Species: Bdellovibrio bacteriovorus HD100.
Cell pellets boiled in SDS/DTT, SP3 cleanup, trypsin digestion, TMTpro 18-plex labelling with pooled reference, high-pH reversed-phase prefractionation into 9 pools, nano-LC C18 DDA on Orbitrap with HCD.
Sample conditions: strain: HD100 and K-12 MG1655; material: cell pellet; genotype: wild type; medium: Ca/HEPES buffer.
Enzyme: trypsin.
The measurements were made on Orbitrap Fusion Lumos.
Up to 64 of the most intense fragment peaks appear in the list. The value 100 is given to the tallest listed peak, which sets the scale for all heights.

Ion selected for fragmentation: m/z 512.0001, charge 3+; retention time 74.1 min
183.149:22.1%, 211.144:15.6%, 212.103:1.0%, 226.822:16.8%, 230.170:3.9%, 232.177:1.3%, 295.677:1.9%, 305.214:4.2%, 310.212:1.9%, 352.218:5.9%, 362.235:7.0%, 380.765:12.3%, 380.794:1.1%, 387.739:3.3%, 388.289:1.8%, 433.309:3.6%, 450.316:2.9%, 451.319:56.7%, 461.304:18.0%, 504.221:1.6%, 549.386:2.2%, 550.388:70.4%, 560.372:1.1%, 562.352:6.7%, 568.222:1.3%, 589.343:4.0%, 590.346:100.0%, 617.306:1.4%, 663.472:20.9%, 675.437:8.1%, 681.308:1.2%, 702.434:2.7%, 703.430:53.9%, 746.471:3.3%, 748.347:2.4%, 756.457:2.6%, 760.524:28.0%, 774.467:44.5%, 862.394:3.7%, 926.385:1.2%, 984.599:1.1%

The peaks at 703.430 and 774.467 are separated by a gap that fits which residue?
The distance between the peaks is 71.037, which fits the residue mass of alanine (A), 71.037.

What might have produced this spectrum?
1. [+304.2071]-GVEIAPLVK[+304.2071] [very high]

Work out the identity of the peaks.
451.319,y1
550.388,y2
663.472,y3
760.524,y4
380.765,y4++
362.235,b1
461.304,b2
590.346,b3
703.430,b4
774.467,b5
984.599,b7
756.457,b5-H2O
433.309,a2
562.352,a3
675.437,a4
746.471,a5
183.149,int(PL-CO)
211.144,int(PL)
310.212,int(PLV)
305.214,whole tag

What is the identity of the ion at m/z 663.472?
Peak m/z 663.472 -> y3: the last 3 residues (LVK), charge 1+.

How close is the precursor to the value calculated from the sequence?
Computed m/z 512.0002, giving -0.2 ppm error.

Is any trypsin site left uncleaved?
The peptide contains none.

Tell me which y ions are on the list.
y1, y2, y3 and y4.